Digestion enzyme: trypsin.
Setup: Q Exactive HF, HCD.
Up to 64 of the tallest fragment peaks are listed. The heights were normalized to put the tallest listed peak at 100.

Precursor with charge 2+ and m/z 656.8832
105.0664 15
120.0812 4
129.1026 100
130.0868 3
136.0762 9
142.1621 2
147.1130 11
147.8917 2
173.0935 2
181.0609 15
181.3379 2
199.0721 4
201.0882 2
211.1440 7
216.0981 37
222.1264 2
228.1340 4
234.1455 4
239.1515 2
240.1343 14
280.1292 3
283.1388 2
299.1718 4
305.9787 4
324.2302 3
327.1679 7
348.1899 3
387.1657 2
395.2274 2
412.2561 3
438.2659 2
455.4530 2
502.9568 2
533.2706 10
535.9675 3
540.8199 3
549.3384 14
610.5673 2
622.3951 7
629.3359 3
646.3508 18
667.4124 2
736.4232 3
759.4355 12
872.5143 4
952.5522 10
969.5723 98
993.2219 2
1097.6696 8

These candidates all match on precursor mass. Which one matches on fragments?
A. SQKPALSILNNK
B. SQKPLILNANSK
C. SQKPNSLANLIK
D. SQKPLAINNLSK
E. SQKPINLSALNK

The peptide is SQKPLILNANSK (B).

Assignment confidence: 0.99
Interpreted peaks:
y1-H2O	129.1026
y1-NH3	130.0868
y1	147.1130
b2-NH3	199.0721
int. PL	211.1440
b2	216.0981
int. LN	228.1340
y2	234.1455
int. LNA	299.1718
int. PLI	324.2302
b3-NH3	327.1679
y3	348.1899
int. NANS	387.1657
int. ILNA	412.2561
y5	533.2706
y10-NH3++	540.8199
y10++	549.3384
int. PLILNA	622.3951
y6	646.3508
b6	667.4124
y7	759.4355
y8	872.5143
y9-NH3	952.5522
y9	969.5723
y10	1097.6696